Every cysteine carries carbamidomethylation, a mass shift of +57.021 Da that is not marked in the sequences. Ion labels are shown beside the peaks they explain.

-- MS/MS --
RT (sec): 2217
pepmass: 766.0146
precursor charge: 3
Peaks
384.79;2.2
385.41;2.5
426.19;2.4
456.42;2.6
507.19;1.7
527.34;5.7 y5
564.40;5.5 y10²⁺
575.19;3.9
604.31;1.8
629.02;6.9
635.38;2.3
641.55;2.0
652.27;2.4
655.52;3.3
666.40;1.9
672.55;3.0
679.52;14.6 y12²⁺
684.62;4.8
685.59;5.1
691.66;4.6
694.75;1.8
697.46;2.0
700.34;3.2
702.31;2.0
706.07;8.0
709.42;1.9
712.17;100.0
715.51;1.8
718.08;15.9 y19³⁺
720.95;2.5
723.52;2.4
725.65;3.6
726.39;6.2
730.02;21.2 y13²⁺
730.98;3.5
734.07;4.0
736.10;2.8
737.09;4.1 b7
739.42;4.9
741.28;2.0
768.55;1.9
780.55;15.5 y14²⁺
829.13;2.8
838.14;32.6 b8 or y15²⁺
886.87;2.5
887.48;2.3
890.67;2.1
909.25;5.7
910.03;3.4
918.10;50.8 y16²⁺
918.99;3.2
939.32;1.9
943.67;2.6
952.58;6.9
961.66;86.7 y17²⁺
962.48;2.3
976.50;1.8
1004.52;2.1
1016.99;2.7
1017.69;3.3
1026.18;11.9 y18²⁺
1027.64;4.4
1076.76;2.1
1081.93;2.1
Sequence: GSTESCN(deam)TTTEDEDLKAAPLR (high)
Formula: C91H150N26O41S
Monoisotopic mass: 2295.0173 Da
Precursor mass error: +2.1 ppm
Cleavages seen: 9 of 20
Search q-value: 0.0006

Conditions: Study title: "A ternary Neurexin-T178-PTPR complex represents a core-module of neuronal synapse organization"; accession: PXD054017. Species listed for the study: Mus musculus and Rattus norvegicus. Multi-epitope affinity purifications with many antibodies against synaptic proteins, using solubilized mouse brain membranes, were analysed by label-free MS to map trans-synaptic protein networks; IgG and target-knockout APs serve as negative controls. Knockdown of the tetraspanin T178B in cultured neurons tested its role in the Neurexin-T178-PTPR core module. Sample details: material: brain membrane fraction; treatment: control IgG affinity purification; method: Orbitrap Elite, CID top10. Proteins were cut into peptides with trypsin. Ion dissociation was performed by CID. Fragment tolerance: 0.5 m/z.